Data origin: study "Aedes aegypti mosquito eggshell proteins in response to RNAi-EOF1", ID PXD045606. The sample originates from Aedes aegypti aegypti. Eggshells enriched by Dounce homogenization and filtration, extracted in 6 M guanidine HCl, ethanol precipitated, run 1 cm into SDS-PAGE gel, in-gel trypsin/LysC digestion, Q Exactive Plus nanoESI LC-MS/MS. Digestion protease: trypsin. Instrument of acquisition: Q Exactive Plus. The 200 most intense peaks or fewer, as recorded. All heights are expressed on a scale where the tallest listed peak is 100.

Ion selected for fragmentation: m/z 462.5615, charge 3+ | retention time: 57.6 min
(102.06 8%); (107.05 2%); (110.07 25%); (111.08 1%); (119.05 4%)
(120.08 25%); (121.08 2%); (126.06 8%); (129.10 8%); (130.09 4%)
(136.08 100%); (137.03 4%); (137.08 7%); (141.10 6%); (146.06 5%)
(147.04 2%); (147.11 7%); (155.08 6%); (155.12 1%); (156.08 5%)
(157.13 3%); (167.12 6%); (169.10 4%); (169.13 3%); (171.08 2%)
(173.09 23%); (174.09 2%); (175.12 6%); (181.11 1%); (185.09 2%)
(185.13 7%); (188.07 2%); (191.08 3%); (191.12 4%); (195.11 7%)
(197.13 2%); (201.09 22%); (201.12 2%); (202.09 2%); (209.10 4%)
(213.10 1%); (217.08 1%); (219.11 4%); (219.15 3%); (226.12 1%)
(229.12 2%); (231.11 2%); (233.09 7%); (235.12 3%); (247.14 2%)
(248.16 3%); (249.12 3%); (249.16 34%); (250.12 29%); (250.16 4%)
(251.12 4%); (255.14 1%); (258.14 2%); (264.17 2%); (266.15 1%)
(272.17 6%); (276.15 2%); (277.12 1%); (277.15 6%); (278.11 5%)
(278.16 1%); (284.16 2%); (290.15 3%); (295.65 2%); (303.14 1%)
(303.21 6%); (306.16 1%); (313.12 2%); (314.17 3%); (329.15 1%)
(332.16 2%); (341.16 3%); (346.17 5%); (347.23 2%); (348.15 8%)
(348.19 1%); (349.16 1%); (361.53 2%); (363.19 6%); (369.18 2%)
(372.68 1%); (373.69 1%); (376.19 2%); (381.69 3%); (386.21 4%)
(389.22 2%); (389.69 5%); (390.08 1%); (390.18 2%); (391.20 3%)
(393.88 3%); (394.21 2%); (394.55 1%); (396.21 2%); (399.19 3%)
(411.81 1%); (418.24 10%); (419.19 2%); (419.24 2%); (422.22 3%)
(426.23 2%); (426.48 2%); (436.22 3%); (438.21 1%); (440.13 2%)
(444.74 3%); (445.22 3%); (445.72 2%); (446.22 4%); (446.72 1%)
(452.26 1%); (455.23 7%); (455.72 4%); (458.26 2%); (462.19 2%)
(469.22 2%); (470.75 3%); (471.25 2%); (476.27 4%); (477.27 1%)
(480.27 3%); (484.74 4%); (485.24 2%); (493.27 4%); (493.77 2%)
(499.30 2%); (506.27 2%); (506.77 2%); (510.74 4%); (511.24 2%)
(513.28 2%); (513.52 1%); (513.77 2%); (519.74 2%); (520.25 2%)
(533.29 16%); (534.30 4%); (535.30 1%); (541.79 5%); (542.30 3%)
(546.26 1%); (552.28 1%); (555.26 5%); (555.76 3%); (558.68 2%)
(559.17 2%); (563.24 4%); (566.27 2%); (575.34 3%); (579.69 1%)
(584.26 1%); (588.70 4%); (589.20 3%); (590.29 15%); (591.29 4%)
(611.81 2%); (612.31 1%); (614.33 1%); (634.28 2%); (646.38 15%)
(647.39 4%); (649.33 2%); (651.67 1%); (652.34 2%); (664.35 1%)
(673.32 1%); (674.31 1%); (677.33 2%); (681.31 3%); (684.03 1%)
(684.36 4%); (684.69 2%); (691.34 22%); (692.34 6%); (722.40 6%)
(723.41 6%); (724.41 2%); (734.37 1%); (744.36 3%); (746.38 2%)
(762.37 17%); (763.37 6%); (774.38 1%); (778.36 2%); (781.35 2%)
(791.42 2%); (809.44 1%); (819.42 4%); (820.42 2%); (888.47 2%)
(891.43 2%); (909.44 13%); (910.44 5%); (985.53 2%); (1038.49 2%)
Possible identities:
1) YLAEFATGDDRK (0.99)
Chemical formula: C61H92N16O21
Intensity explained: 51%
Bonds covered: 10 of 11
From protein: 14-3-3 protein epsilon (5574404, Q16QZ7)
Location: 131-142
Organism: Aedes aegypti
Neutral mass: 1384.663 Da
Interpreted peaks: [(102.06, "immonium E"), (120.08, "immonium F"), (121.08, "immonium F+i"), (129.10, "y1-18"), (130.09, "y1-17"), (136.08, "immonium Y"), (137.08, "immonium Y+i"), (147.11, "y1"), (155.08, "internal AT-18"), (157.13, "internal LA-28"), (173.09, "internal AT"), (174.09, "internal AT+i"), (185.13, "internal LA"), (191.12, "internal FA-28"), (201.09, "internal AE"), (202.09, "internal AE+i"), (219.11, "internal FA"), (249.12, "internal EF-28"), (249.16, "a2"), (277.12, "internal EF"), (277.15, "b2"), (278.16, "b2+i"), (295.65, "y5^2"), (303.21, "y2"), (314.17, "internal LAE"), (346.17, "y6^2"), (348.15, "internal AEF"), (348.19, "b3"), (349.16, "internal AEF+i"), (372.68, "y7-18^2"), (381.69, "y7^2"), (418.24, "y3"), (419.19, "internal AEFA"), (419.24, "y3+i"), (446.22, "y8-18^2"), (446.72, "y8-18^2+i"), (455.23, "y8^2"), (455.72, "y8^2+i"), (510.74, "y9-18^2"), (511.24, "y9-18^2+i"), (519.74, "y9^2"), (546.26, "y10-18^2"), (555.26, "y10^2"), (555.76, "y10^2+i"), (590.29, "y5"), (591.29, "y5+i"), (611.81, "y11^2"), (612.31, "y11^2+i"), (673.32, "y6-18"), (674.31, "y6-17"), (677.33, "b6-18"), (691.34, "y6"), (692.34, "y6+i"), (744.36, "y7-18"), (762.37, "y7"), (763.37, "y7+i"), (891.43, "y8-18"), (909.44, "y8"), (910.44, "y8+i"), (1038.49, "y9")]